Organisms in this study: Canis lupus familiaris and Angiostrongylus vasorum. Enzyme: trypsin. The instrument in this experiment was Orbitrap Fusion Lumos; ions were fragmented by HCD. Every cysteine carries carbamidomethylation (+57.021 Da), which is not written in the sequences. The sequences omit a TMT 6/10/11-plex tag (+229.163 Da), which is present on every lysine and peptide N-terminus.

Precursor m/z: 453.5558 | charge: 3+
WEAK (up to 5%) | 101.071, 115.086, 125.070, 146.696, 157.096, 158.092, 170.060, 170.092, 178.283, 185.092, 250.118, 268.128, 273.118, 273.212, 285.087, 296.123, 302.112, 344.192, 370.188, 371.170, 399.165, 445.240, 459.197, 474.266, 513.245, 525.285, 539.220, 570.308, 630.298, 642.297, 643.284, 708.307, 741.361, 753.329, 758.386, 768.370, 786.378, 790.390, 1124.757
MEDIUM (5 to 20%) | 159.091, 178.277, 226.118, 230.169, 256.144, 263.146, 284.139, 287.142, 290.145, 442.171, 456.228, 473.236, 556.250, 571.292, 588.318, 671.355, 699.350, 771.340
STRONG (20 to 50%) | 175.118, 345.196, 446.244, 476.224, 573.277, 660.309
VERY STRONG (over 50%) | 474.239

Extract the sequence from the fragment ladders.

The precursor sits at m/z 453.5558 with charge 3+, so the neutral mass is 1357.646 Da.

The y series is read from the C-terminus and starts from water plus a proton (19.018):
y1 175.118: +156.100 = R
y2 290.145: +115.027 = D
y3 476.224: +186.079 = W
y4 573.277: +97.053 = P
y5 660.309: +87.032 = S
Last y -> MH+ (whole peptide): 698.34 = an unread stretch

For the b series, read from the N-terminus and start from a proton (1.007):
b1 345.196: +344.189 = D with the terminal +229.16
b2 474.239: +129.043 = E
b3 571.292: +97.053 = P
b4 699.350: +128.058 = Q
b5 786.378: +87.028 = S

The peptide that matches is DEPQSPWDR, with a calculated mass of 1357.647 Da.

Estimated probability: 0.99
Annotation:
175.12  y1
290.15  y2
476.22  y3
573.28  y4
287.14  y4 2+
660.31  y5
345.20  b1
474.24  b2
571.29  b3
699.35  b4
786.38  b5
158.09  y1-NH3
273.12  y2-NH3
459.20  y3-NH3
556.25  y4-NH3
642.30  y5-H2O
643.28  y5-NH3
771.34  y6-NH3
456.23  b2-H2O
768.37  b5-H2O
446.24  a2
671.36  a4
758.39  a5
157.10  internal-SP-CO
185.09  internal-SP
226.12  internal-PQ
256.14  internal-PW-CO
284.14  internal-PW
302.11  internal-WD
371.17  internal-SPW
399.17  internal-PWD
101.07  Q immonium
159.09  W immonium
230.17  cleaved tag